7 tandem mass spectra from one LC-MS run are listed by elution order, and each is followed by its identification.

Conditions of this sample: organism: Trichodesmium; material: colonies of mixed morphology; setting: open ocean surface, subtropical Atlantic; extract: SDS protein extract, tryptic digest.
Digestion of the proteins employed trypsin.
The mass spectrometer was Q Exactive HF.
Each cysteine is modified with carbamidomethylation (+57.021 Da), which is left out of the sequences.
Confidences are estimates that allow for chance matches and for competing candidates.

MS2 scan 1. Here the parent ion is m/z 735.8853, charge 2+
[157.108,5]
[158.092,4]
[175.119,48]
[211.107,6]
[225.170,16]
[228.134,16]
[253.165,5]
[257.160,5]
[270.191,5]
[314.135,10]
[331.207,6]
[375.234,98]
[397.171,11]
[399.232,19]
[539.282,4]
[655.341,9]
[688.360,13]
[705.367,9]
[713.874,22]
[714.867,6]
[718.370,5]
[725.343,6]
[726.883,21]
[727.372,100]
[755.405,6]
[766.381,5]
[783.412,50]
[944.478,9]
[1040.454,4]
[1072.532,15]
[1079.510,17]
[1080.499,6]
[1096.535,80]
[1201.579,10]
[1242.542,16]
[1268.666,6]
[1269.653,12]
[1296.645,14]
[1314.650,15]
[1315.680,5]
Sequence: RLEQGAQPTDTVR (prob. 99%)
Theoretical neutral mass: 1469.7587 Da; Mass error: -1.8 ppm; Precursor neutral mass: 1469.756 Da
Peak identities:
[157.108,5] y1-H2O
[158.092,4] y1-NH3
[175.119,48] y1
[211.107,6] unknown
[225.170,16] unknown
[228.134,16] unknown
[253.165,5] b2-NH3
[257.160,5] y2-NH3
[270.191,5] b2
[314.135,10] int. PTD
[331.207,6] unknown
[375.234,98] y3
[397.171,11] unknown
[399.232,19] b3
[539.282,4] unknown
[655.341,9] b6
[688.360,13] y6
[705.367,9] unknown
[713.874,22] unknown
[714.867,6] unknown
[718.370,5] unknown
[725.343,6] unknown
[726.883,21] p-H2O++
[727.372,100] p-NH3++
[755.405,6] unknown
[766.381,5] b7-NH3
[783.412,50] b7
[944.478,9] y9
[1040.454,4] unknown
[1072.532,15] y10
[1079.510,17] b10-NH3
[1080.499,6] unknown
[1096.535,80] b10
[1201.579,10] y11
[1242.542,16] unknown
[1268.666,6] unknown
[1269.653,12] unknown
[1296.645,14] b12
[1314.650,15] y12
[1315.680,5] unknown

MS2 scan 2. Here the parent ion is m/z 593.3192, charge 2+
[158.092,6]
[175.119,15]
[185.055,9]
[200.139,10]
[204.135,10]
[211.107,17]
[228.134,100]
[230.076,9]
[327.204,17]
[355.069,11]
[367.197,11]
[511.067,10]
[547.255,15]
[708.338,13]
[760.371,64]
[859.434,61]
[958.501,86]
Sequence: VQVVNVNNGSR (prob. 99%)
Theoretical neutral mass: 1184.6262 Da; Mass error: -2.0 ppm; Precursor neutral mass: 1184.624 Da
Peak identities:
[158.092,6] y1-NH3
[175.119,15] y1
[185.055,9] unknown
[200.139,10] a2
[204.135,10] unknown
[211.107,17] b2-NH3
[228.134,100] b2
[230.076,9] unknown
[327.204,17] b3
[355.069,11] unknown
[367.197,11] unknown
[511.067,10] unknown
[547.255,15] y5
[708.338,13] unknown
[760.371,64] y7
[859.434,61] y8
[958.501,86] y9

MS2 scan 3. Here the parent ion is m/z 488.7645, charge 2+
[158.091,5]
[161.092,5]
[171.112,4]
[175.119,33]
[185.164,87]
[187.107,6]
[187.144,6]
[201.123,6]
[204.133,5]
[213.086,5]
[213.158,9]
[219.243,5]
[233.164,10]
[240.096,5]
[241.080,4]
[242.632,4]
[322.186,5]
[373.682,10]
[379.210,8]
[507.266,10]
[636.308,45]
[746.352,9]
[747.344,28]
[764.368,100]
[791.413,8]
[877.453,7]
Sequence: VIQEQGFR (prob. 99%)
Theoretical neutral mass: 975.5138 Da; Mass error: +0.7 ppm; Precursor neutral mass: 975.514 Da
Peak identities:
[158.091,5] y1-NH3
[161.092,5] unknown
[171.112,4] unknown
[175.119,33] y1
[185.164,87] a2
[187.107,6] unknown
[187.144,6] unknown
[201.123,6] unknown
[204.133,5] unknown
[213.086,5] unknown
[213.158,9] b2
[219.243,5] unknown
[233.164,10] unknown
[240.096,5] unknown
[241.080,4] unknown
[242.632,4] unknown
[322.186,5] y2
[373.682,10] y6-H2O++
[379.210,8] y3
[507.266,10] y4
[636.308,45] y5
[746.352,9] y6-H2O
[747.344,28] y6-NH3
[764.368,100] y6
[791.413,8] unknown
[877.453,7] y7

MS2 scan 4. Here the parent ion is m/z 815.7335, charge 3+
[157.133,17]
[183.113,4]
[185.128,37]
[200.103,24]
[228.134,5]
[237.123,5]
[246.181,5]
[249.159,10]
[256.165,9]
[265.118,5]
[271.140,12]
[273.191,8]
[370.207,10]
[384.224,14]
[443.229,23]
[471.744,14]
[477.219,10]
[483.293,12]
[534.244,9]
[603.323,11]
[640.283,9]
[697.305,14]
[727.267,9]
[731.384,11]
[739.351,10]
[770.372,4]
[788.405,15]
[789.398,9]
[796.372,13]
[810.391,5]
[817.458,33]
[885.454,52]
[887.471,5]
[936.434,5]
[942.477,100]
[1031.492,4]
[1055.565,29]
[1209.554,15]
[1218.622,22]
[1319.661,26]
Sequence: IAAQVDDGPCVTYIGPGGAGHYVK (prob. 95%)
Theoretical neutral mass: 2444.1794 Da; Mass error: -0.3 ppm; Precursor neutral mass: 2444.179 Da
Peak identities:
[157.133,17] a2
[183.113,4] unknown
[185.128,37] b2
[200.103,24] int. AQ
[228.134,5] int. QV
[237.123,5] int. TY-CO
[246.181,5] y2
[249.159,10] unknown
[256.165,9] b3
[265.118,5] int. TY
[271.140,12] int. AAQ
[273.191,8] unknown
[370.207,10] int. AAQV
[384.224,14] b4
[443.229,23] y9++
[471.744,14] y10++
[477.219,10] int. PGGAGH
[483.293,12] b5
[534.244,9] unknown
[603.323,11] y5
[640.283,9] unknown
[697.305,14] unknown
[727.267,9] unknown
[731.384,11] y7
[739.351,10] unknown
[770.372,4] b8
[788.405,15] y8
[789.398,9] unknown
[796.372,13] unknown
[810.391,5] unknown
[817.458,33] unknown
[885.454,52] y9
[887.471,5] unknown
[936.434,5] unknown
[942.477,100] y10
[1031.492,4] y20++
[1055.565,29] y11
[1209.554,15] b12-H2O
[1218.622,22] y12
[1319.661,26] y13

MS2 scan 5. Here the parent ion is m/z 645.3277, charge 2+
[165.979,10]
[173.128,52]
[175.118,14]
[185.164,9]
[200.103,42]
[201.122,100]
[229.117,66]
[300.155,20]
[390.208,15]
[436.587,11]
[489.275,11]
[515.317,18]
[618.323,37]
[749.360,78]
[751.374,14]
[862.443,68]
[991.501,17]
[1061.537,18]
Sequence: DIAQLMEVSQR (prob. 99%)
Theoretical neutral mass: 1288.6445 Da; Mass error: -2.9 ppm; Precursor neutral mass: 1288.641 Da
Peak identities:
[165.979,10] unknown
[173.128,52] unknown
[175.118,14] y1
[185.164,9] unknown
[200.103,42] int. AQ
[201.122,100] a2
[229.117,66] b2
[300.155,20] b3
[390.208,15] y3
[436.587,11] unknown
[489.275,11] y4
[515.317,18] unknown
[618.323,37] y5
[749.360,78] y6
[751.374,14] unknown
[862.443,68] y7
[991.501,17] unknown
[1061.537,18] y9

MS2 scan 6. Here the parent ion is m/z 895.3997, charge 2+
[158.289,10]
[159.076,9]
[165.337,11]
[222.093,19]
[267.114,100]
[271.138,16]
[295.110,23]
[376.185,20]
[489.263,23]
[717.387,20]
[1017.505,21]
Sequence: MYYDSDANLDILNDK (prob. 90%)
Theoretical neutral mass: 1788.7876 Da; Mass error: -1.6 ppm; Precursor neutral mass: 1788.785 Da
Peak identities:
[158.289,10] unknown
[159.076,9] unknown
[165.337,11] unknown
[222.093,19] unknown
[267.114,100] a2
[271.138,16] unknown
[295.110,23] b2
[376.185,20] y3
[489.263,23] y4
[717.387,20] y6
[1017.505,21] unknown

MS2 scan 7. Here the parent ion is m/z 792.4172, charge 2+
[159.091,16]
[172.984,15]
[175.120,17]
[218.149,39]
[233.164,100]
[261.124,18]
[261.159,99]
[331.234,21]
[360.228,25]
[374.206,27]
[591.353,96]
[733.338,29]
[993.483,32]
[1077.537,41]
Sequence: FIVFHDAYPYLAK (prob. 99%)
Theoretical neutral mass: 1582.8184 Da; Mass error: +0.9 ppm; Precursor neutral mass: 1582.820 Da
Peak identities:
[159.091,16] unknown
[172.984,15] unknown
[175.120,17] unknown
[218.149,39] y2
[233.164,100] a2
[261.124,18] int. YP
[261.159,99] b2
[331.234,21] y3
[360.228,25] b3
[374.206,27] int. PYL
[591.353,96] y5
[733.338,29] unknown
[993.483,32] b8
[1077.537,41] y9